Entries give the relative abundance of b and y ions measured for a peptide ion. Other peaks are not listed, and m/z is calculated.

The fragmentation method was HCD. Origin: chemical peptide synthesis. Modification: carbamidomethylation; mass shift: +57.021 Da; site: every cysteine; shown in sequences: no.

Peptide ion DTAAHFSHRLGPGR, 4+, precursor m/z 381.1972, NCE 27
175.1190 21 y1
217.0819 10 b2
329.1932 4 y3
342.8579 4 y9+++
386.2146 6 y4
388.5442 90 y10+++
396.7330 13 y7++
412.2232 43 y11+++
435.9023 100 y12+++
440.2490 46 y8++
469.5848 18 y13+++
499.2987 7 y5
513.7832 98 y9++
582.3127 26 y10++
617.8312 11 y11++

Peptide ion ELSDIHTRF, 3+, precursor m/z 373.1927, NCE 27
166.0863 100 y1
280.6506 34 y4++
322.1874 3 y2
337.1927 38 y5++
394.7061 16 y6++
423.2350 24 y3
438.2221 79 y7++
494.7642 3 y8++
560.2939 38 y4
673.3780 6 y5

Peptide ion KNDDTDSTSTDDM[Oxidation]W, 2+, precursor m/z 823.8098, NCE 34
205.0972 62 y1
243.1452 25 b2
352.1326 100 y2
358.1721 42 b3
467.1595 16 y3
473.1991 57 b4
574.2467 24 b5
683.2341 6 y5
689.2737 93 b6
770.2662 11 y6
776.3057 32 b7
877.3534 61 b8
964.3854 27 b9
1065.4331 13 b10
1180.4601 24 b11
1295.4869 41 b12

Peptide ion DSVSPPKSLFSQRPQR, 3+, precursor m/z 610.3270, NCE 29
175.1190 3 y1
203.0663 10 b2
302.1347 9 b3
342.6986 1 y5++
386.2146 1 y6++
389.1667 12 b4
400.2303 2 y3
486.2195 1 b5
516.2909 2 y8++
559.8069 5 y9++
623.8544 4 y10++
672.3807 34 y11++
715.3754 1 b13++
720.9072 100 y12++
764.4232 78 y13++
798.3992 1 b8
813.9573 10 y14++
827.9310 1 b15++

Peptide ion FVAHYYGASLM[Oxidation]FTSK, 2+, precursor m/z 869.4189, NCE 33
147.1128 34 y1
234.1448 69 y2
247.1441 43 b2
335.1925 56 y3
455.2401 100 b4
482.2609 56 y4
618.3035 62 b5
629.2963 31 y5
710.8319 37 y12++
742.3804 12 y6
746.3505 18 y13++
781.3668 20 b6
829.4124 8 y7
838.3882 14 b7
909.4254 36 b8
957.4710 53 y9
996.4574 33 b9
1109.5415 18 b10
1120.5343 62 y10
1256.5769 17 b11
1283.5977 46 y11
1403.6453 8 b12